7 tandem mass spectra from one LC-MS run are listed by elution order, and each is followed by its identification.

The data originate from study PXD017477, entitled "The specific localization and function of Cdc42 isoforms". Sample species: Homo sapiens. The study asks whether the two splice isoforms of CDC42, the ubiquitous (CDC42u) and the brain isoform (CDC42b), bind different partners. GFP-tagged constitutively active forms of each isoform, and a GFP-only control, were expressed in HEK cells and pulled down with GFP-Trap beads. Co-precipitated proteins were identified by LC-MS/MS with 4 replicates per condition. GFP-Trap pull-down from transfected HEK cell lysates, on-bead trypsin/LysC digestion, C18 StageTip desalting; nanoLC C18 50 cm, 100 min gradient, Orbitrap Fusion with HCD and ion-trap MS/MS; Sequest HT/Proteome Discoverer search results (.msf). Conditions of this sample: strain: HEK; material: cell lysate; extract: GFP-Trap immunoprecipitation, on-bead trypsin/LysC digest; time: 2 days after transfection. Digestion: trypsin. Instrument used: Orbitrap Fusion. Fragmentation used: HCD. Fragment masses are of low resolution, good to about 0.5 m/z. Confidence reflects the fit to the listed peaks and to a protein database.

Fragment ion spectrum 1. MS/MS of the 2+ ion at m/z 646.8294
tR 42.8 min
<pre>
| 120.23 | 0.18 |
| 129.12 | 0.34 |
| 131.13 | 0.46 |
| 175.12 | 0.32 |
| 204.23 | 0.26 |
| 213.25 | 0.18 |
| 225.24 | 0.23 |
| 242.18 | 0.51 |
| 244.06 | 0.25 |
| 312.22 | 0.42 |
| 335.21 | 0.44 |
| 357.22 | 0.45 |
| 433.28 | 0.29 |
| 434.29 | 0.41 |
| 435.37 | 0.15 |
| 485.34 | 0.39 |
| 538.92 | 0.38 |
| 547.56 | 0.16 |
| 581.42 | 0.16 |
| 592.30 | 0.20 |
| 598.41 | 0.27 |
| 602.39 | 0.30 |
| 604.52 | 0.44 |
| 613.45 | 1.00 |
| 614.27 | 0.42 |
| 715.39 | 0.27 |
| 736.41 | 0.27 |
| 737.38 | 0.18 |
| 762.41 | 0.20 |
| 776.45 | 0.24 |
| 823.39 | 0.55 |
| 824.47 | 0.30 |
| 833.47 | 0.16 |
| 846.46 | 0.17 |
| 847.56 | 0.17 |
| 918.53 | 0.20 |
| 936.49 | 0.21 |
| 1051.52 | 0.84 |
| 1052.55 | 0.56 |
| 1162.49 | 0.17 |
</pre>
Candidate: LQDLSSCITQGK (confidence 90%)
Protein's organism: Homo sapiens
What each peak is:
<pre>
| 120.23 | 0.18 | <unknown>
| 129.12 | 0.34 | <y1-H2O+>
| 131.13 | 0.46 | <unknown>
| 175.12 | 0.32 | <unknown>
| 204.23 | 0.26 | <y2+>
| 213.25 | 0.18 | <unknown>
| 225.24 | 0.23 | <b2-NH3+>
| 242.18 | 0.51 | <b2+>
| 244.06 | 0.25 | <unknown>
| 312.22 | 0.42 | <unknown>
| 335.21 | 0.44 | <unknown>
| 357.22 | 0.45 | <b3+>
| 433.28 | 0.29 | <y4+>
| 434.29 | 0.41 | <unknown>
| 435.37 | 0.15 | <unknown>
| 485.34 | 0.39 | <unknown>
| 538.92 | 0.38 | <unknown>
| 547.56 | 0.16 | <unknown>
| 581.42 | 0.16 | <y11-H2O++>
| 592.30 | 0.20 | <unknown>
| 598.41 | 0.27 | <unknown>
| 602.39 | 0.30 | <unknown>
| 604.52 | 0.44 | <unknown>
| 613.45 | 1.00 | <unknown>
| 614.27 | 0.42 | <unknown>
| 715.39 | 0.27 | <unknown>
| 736.41 | 0.27 | <y7+>
| 737.38 | 0.18 | <unknown>
| 762.41 | 0.20 | <unknown>
| 776.45 | 0.24 | <unknown>
| 823.39 | 0.55 | <y8+>
| 824.47 | 0.30 | <y8+ iso1>
| 833.47 | 0.16 | <unknown>
| 846.46 | 0.17 | <unknown>
| 847.56 | 0.17 | <unknown>
| 918.53 | 0.20 | <y9-H2O+>
| 936.49 | 0.21 | <y9+>
| 1051.52 | 0.84 | <y10+>
| 1052.55 | 0.56 | <y10+ iso1>
| 1162.49 | 0.17 | <y11-NH3+>
</pre>

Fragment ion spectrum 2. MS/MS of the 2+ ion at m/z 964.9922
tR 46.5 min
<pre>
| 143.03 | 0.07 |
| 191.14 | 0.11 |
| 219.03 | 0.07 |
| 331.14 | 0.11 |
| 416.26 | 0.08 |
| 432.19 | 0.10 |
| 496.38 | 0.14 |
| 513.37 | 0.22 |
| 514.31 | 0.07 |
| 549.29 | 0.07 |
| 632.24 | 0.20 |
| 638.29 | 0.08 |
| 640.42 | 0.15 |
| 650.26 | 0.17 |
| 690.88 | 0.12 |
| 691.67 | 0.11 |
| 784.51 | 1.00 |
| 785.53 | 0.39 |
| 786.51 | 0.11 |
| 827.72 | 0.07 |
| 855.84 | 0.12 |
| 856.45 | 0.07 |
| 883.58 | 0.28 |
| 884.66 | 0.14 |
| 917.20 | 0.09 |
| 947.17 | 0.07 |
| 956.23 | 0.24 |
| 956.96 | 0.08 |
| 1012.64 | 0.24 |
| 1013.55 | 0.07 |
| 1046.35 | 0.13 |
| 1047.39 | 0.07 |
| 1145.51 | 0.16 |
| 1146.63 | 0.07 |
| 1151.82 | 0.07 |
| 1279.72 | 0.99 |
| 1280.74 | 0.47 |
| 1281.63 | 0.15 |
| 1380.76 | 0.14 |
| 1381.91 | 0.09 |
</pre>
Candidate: SMGTGDTPGLEVPSSPLRK (confidence 99%)
Chemical formula: C81H137N23O29S; Theoretical neutral mass: 1927.9673 Da; Protein's organism: Homo sapiens; Order taken from the database: S1-M2, T4-D6, P8-L10, P13-S15, P16-K19
What each peak is:
<pre>
| 143.03 | 0.07 | <unknown>
| 191.14 | 0.11 | <a2+>
| 219.03 | 0.07 | <b2+>
| 331.14 | 0.11 | <unknown>
| 416.26 | 0.08 | <unknown>
| 432.19 | 0.10 | <unknown>
| 496.38 | 0.14 | <y4-NH3+>
| 513.37 | 0.22 | <y4+>
| 514.31 | 0.07 | <y4+ iso1>
| 549.29 | 0.07 | <b6+>
| 632.24 | 0.20 | <b7-H2O+>
| 638.29 | 0.08 | <unknown>
| 640.42 | 0.15 | <y12++>
| 650.26 | 0.17 | <b7+>
| 690.88 | 0.12 | <y13++>
| 691.67 | 0.11 | <unknown>
| 784.51 | 1.00 | <y7+>
| 785.53 | 0.39 | <y7+ iso1>
| 786.51 | 0.11 | <unknown>
| 827.72 | 0.07 | <y16++>
| 855.84 | 0.12 | <y17++>
| 856.45 | 0.07 | <unknown>
| 883.58 | 0.28 | <y8+>
| 884.66 | 0.14 | <y8+ iso1>
| 917.20 | 0.09 | <unknown>
| 947.17 | 0.07 | <unknown>
| 956.23 | 0.24 | <p-H2O++>
| 956.96 | 0.08 | <p-NH3++>
| 1012.64 | 0.24 | <y9+>
| 1013.55 | 0.07 | <y9+ iso1>
| 1046.35 | 0.13 | <b11+>
| 1047.39 | 0.07 | <b11+ iso1>
| 1145.51 | 0.16 | <b12+>
| 1146.63 | 0.07 | <b12+ iso1>
| 1151.82 | 0.07 | <unknown>
| 1279.72 | 0.99 | <y12+>
| 1280.74 | 0.47 | <y12+ iso1>
| 1281.63 | 0.15 | <unknown>
| 1380.76 | 0.14 | <y13+>
| 1381.91 | 0.09 | <y13+ iso1>
</pre>

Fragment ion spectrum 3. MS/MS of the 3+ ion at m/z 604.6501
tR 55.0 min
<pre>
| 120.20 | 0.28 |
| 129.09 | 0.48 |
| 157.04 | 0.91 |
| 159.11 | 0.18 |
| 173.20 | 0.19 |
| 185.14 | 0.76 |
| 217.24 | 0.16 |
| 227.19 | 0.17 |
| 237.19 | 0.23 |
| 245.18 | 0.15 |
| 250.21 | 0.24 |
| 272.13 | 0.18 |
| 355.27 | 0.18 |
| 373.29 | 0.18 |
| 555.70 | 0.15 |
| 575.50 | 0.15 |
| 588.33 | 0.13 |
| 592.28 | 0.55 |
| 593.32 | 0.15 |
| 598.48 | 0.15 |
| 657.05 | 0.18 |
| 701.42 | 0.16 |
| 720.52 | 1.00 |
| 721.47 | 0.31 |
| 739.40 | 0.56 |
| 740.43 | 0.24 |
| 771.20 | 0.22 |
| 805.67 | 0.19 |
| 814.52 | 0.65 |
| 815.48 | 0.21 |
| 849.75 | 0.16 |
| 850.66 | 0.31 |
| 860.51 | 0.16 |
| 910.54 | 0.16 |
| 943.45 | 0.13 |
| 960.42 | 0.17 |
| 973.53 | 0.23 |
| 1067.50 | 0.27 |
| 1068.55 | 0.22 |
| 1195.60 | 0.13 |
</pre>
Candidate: LASTPFKGGTLFGGEVCK (confidence 90%)
Protein's organism: Homo sapiens
What each peak is:
<pre>
| 120.20 | 0.28 | <imm F>
| 129.09 | 0.48 | <y1-H2O+>
| 157.04 | 0.91 | <a2+>
| 159.11 | 0.18 | <unknown>
| 173.20 | 0.19 | <unknown>
| 185.14 | 0.76 | <b2+>
| 217.24 | 0.16 | <unknown>
| 227.19 | 0.17 | <unknown>
| 237.19 | 0.23 | <unknown>
| 245.18 | 0.15 | <unknown>
| 250.21 | 0.24 | <y2+>
| 272.13 | 0.18 | <b3+>
| 355.27 | 0.18 | <b4-H2O+>
| 373.29 | 0.18 | <b4+ or b7++>
| 555.70 | 0.15 | <unknown>
| 575.50 | 0.15 | <unknown>
| 588.33 | 0.13 | <unknown>
| 592.28 | 0.55 | <y6+>
| 593.32 | 0.15 | <y6+ iso1>
| 598.48 | 0.15 | <y12++>
| 657.05 | 0.18 | <unknown>
| 701.42 | 0.16 | <unknown>
| 720.52 | 1.00 | <y14++>
| 721.47 | 0.31 | <unknown>
| 739.40 | 0.56 | <y7+>
| 740.43 | 0.24 | <y7+ iso1>
| 771.20 | 0.22 | <y15++>
| 805.67 | 0.19 | <unknown>
| 814.52 | 0.65 | <y16++>
| 815.48 | 0.21 | <unknown>
| 849.75 | 0.16 | <y17++>
| 850.66 | 0.31 | <unknown>
| 860.51 | 0.16 | <unknown>
| 910.54 | 0.16 | <unknown>
| 943.45 | 0.13 | <b10-NH3+>
| 960.42 | 0.17 | <b10+>
| 973.53 | 0.23 | <unknown>
| 1067.50 | 0.27 | <y11+>
| 1068.55 | 0.22 | <y11+ iso1>
| 1195.60 | 0.13 | <y12+>
</pre>

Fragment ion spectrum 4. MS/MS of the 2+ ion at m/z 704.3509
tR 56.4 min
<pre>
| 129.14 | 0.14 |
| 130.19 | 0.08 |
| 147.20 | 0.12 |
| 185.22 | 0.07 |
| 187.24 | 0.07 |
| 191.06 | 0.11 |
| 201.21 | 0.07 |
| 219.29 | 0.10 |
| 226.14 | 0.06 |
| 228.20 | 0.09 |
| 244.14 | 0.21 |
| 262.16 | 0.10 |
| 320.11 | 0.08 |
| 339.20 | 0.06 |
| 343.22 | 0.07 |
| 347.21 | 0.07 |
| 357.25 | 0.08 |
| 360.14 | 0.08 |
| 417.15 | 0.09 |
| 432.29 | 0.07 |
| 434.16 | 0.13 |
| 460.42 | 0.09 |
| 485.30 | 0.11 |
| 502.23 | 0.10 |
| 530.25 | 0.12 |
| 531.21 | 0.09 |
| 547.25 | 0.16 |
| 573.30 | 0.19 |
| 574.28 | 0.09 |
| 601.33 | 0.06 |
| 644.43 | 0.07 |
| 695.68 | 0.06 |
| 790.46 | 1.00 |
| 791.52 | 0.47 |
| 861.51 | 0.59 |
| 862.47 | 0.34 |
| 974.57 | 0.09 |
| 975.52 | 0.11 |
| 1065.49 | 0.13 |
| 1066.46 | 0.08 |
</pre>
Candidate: SCENLAPFNTALK (confidence 90%)
Protein's organism: Homo sapiens
What each peak is:
<pre>
| 129.14 | 0.14 | <y1-H2O+>
| 130.19 | 0.08 | <unknown>
| 147.20 | 0.12 | <y1+>
| 185.22 | 0.07 | <unknown>
| 187.24 | 0.07 | <unknown>
| 191.06 | 0.11 | <b2+>
| 201.21 | 0.07 | <unknown>
| 219.29 | 0.10 | <unknown>
| 226.14 | 0.06 | <unknown>
| 228.20 | 0.09 | <unknown>
| 244.14 | 0.21 | <unknown>
| 262.16 | 0.10 | <unknown>
| 320.11 | 0.08 | <b3+>
| 339.20 | 0.06 | <unknown>
| 343.22 | 0.07 | <unknown>
| 347.21 | 0.07 | <y6++>
| 357.25 | 0.08 | <unknown>
| 360.14 | 0.08 | <unknown>
| 417.15 | 0.09 | <b4-NH3+>
| 432.29 | 0.07 | <y4+>
| 434.16 | 0.13 | <b4+>
| 460.42 | 0.09 | <unknown>
| 485.30 | 0.11 | <unknown>
| 502.23 | 0.10 | <unknown>
| 530.25 | 0.12 | <b5-NH3+>
| 531.21 | 0.09 | <unknown>
| 547.25 | 0.16 | <b5+>
| 573.30 | 0.19 | <unknown>
| 574.28 | 0.09 | <unknown>
| 601.33 | 0.06 | <b6-NH3+>
| 644.43 | 0.07 | <unknown>
| 695.68 | 0.06 | <unknown>
| 790.46 | 1.00 | <y7+>
| 791.52 | 0.47 | <y7+ iso1>
| 861.51 | 0.59 | <y8+>
| 862.47 | 0.34 | <unknown>
| 974.57 | 0.09 | <y9+>
| 975.52 | 0.11 | <unknown>
| 1065.49 | 0.13 | <unknown>
| 1066.46 | 0.08 | <unknown>
</pre>

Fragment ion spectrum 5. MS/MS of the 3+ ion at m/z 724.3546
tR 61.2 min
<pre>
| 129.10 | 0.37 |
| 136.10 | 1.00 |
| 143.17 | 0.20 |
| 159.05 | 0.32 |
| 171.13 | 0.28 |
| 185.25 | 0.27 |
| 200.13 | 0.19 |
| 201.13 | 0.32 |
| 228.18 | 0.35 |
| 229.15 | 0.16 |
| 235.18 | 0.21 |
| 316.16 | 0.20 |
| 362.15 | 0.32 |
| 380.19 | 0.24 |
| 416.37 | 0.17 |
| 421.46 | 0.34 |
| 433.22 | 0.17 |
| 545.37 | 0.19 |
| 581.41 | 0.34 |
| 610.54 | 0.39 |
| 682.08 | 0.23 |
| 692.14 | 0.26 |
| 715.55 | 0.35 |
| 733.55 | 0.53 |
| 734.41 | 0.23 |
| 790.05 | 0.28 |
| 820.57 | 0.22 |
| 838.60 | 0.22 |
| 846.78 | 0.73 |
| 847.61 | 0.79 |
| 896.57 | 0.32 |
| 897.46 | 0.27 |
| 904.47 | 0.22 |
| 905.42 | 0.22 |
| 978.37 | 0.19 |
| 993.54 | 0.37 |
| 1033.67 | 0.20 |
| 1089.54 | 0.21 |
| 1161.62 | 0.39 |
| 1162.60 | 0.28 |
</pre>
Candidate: ESYVNLCSNPEDKLQIYR (confidence 90%)
Protein's organism: Homo sapiens
What each peak is:
<pre>
| 129.10 | 0.37 | <unknown>
| 136.10 | 1.00 | <imm Y>
| 143.17 | 0.20 | <unknown>
| 159.05 | 0.32 | <unknown>
| 171.13 | 0.28 | <unknown>
| 185.25 | 0.27 | <unknown>
| 200.13 | 0.19 | <unknown>
| 201.13 | 0.32 | <unknown>
| 228.18 | 0.35 | <unknown>
| 229.15 | 0.16 | <unknown>
| 235.18 | 0.21 | <unknown>
| 316.16 | 0.20 | <unknown>
| 362.15 | 0.32 | <b3-H2O+>
| 380.19 | 0.24 | <b3+>
| 416.37 | 0.17 | <unknown>
| 421.46 | 0.34 | <unknown>
| 433.22 | 0.17 | <y3-H2O+>
| 545.37 | 0.19 | <b10-H2O++>
| 581.41 | 0.34 | <y9++>
| 610.54 | 0.39 | <unknown>
| 682.08 | 0.23 | <y11++>
| 692.14 | 0.26 | <unknown>
| 715.55 | 0.35 | <unknown>
| 733.55 | 0.53 | <y12++>
| 734.41 | 0.23 | <unknown>
| 790.05 | 0.28 | <y13++>
| 820.57 | 0.22 | <y6+>
| 838.60 | 0.22 | <unknown>
| 846.78 | 0.73 | <y14++>
| 847.61 | 0.79 | <unknown>
| 896.57 | 0.32 | <y15++>
| 897.46 | 0.27 | <unknown>
| 904.47 | 0.22 | <unknown>
| 905.42 | 0.22 | <unknown>
| 978.37 | 0.19 | <y16++>
| 993.54 | 0.37 | <unknown>
| 1033.67 | 0.20 | <unknown>
| 1089.54 | 0.21 | <b10-H2O+>
| 1161.62 | 0.39 | <y9+>
| 1162.60 | 0.28 | <y9+ iso1>
</pre>

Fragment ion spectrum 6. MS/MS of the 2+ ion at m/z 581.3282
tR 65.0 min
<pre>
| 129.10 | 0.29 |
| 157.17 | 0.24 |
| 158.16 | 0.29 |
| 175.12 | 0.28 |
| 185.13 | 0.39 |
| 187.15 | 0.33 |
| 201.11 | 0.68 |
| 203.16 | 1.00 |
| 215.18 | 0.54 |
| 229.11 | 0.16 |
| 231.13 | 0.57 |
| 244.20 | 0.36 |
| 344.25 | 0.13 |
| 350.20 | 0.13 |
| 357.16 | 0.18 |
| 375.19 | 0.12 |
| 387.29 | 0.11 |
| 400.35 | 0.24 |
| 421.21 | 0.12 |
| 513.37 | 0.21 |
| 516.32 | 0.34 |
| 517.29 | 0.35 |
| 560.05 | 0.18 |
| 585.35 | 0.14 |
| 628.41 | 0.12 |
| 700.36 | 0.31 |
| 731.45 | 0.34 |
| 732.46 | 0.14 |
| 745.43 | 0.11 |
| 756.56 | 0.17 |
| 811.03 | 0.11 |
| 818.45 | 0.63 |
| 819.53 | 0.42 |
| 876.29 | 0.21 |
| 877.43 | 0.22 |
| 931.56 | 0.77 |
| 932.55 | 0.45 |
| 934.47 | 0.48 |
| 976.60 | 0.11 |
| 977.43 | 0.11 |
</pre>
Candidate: MVLSGCAIIVR (confidence 90%)
Protein's organism: Homo sapiens
What each peak is:
<pre>
| 129.10 | 0.29 | <unknown>
| 157.17 | 0.24 | <y1-H2O+>
| 158.16 | 0.29 | <y1-NH3+>
| 175.12 | 0.28 | <y1+>
| 185.13 | 0.39 | <unknown>
| 187.15 | 0.33 | <unknown>
| 201.11 | 0.68 | <unknown>
| 203.16 | 1.00 | <a2+>
| 215.18 | 0.54 | <unknown>
| 229.11 | 0.16 | <unknown>
| 231.13 | 0.57 | <b2+>
| 244.20 | 0.36 | <unknown>
| 344.25 | 0.13 | <b3+>
| 350.20 | 0.13 | <unknown>
| 357.16 | 0.18 | <unknown>
| 375.19 | 0.12 | <unknown>
| 387.29 | 0.11 | <y3+>
| 400.35 | 0.24 | <unknown>
| 421.21 | 0.12 | <unknown>
| 513.37 | 0.21 | <unknown>
| 516.32 | 0.34 | <unknown>
| 517.29 | 0.35 | <unknown>
| 560.05 | 0.18 | <unknown>
| 585.35 | 0.14 | <unknown>
| 628.41 | 0.12 | <unknown>
| 700.36 | 0.31 | <unknown>
| 731.45 | 0.34 | <y7+>
| 732.46 | 0.14 | <y7+ iso1>
| 745.43 | 0.11 | <unknown>
| 756.56 | 0.17 | <unknown>
| 811.03 | 0.11 | <unknown>
| 818.45 | 0.63 | <y8+>
| 819.53 | 0.42 | <y8+ iso1>
| 876.29 | 0.21 | <unknown>
| 877.43 | 0.22 | <unknown>
| 931.56 | 0.77 | <y9+>
| 932.55 | 0.45 | <y9+ iso1>
| 934.47 | 0.48 | <unknown>
| 976.60 | 0.11 | <unknown>
| 977.43 | 0.11 | <unknown>
</pre>

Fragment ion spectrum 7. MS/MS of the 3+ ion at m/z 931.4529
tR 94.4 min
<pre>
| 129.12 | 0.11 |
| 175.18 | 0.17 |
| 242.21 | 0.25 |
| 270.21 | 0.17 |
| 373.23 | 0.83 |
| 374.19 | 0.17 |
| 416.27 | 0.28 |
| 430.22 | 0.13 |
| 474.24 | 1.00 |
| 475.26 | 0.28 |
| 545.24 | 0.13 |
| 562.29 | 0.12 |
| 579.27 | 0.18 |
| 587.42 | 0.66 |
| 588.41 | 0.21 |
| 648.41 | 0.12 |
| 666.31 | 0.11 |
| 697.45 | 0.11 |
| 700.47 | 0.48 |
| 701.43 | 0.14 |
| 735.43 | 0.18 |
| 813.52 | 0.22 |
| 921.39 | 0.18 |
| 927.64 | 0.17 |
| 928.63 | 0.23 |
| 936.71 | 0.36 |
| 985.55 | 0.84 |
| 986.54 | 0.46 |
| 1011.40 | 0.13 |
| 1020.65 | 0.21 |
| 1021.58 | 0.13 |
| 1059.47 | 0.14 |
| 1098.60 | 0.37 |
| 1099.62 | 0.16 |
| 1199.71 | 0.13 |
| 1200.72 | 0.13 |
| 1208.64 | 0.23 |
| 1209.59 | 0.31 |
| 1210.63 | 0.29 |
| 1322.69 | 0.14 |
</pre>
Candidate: SSLQYSSPAPDGCGDQTLGDLLLTPTR (confidence 90%)
Protein's organism: Homo sapiens
What each peak is:
<pre>
| 129.12 | 0.11 | <unknown>
| 175.18 | 0.17 | <y1+>
| 242.21 | 0.25 | <unknown>
| 270.21 | 0.17 | <b3-H2O+>
| 373.23 | 0.83 | <y3+>
| 374.19 | 0.17 | <y3+ iso1>
| 416.27 | 0.28 | <b4+>
| 430.22 | 0.13 | <unknown>
| 474.24 | 1.00 | <y4+>
| 475.26 | 0.28 | <y4+ iso1>
| 545.24 | 0.13 | <unknown>
| 562.29 | 0.12 | <b5-NH3+>
| 579.27 | 0.18 | <b5+>
| 587.42 | 0.66 | <y5+>
| 588.41 | 0.21 | <y5+ iso1>
| 648.41 | 0.12 | <b6-H2O+>
| 666.31 | 0.11 | <b6+>
| 697.45 | 0.11 | <unknown>
| 700.47 | 0.48 | <y6+>
| 701.43 | 0.14 | <y6+ iso1>
| 735.43 | 0.18 | <b7-H2O+>
| 813.52 | 0.22 | <y7+>
| 921.39 | 0.18 | <b9+>
| 927.64 | 0.17 | <y18-H2O++>
| 928.63 | 0.23 | <y8+>
| 936.71 | 0.36 | <y18++>
| 985.55 | 0.84 | <y9+>
| 986.54 | 0.46 | <y9+ iso1>
| 1011.40 | 0.13 | <unknown>
| 1020.65 | 0.21 | <y20++>
| 1021.58 | 0.13 | <unknown>
| 1059.47 | 0.14 | <unknown>
| 1098.60 | 0.37 | <y10+>
| 1099.62 | 0.16 | <y10+ iso1>
| 1199.71 | 0.13 | <y11+>
| 1200.72 | 0.13 | <y11+ iso1>
| 1208.64 | 0.23 | <unknown>
| 1209.59 | 0.31 | <unknown>
| 1210.63 | 0.29 | <unknown>
| 1322.69 | 0.14 | <unknown>
</pre>